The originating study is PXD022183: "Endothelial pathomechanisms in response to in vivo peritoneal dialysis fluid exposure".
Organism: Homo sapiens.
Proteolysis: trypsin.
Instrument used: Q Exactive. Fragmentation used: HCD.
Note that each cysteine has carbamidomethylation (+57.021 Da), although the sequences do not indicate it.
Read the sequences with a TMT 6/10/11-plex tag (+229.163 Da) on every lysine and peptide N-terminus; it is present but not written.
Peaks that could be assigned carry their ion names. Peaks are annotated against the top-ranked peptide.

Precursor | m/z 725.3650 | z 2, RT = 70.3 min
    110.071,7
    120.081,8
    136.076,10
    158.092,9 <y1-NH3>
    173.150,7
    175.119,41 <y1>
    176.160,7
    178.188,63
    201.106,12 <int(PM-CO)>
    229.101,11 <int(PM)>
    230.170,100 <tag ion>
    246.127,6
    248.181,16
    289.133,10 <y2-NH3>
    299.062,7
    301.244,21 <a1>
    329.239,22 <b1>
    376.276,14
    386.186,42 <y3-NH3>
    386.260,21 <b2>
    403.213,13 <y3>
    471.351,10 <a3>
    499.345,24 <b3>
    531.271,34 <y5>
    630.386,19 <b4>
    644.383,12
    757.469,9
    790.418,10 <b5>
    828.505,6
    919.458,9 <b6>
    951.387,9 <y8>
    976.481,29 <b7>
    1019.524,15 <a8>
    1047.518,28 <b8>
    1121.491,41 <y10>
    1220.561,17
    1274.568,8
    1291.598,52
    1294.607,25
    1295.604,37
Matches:
1. VGLMCEGAPMR [secure]
Formula: C57[13C]4H105N16[15N]O17S3; Theoretical neutral mass: 1448.7141 Da; Matched intensity: 63%; Bonds covered: 9 of 10; Protein: Aminomethyltransferase, mitochondrial (AMT, P48728); Position in protein: 321-331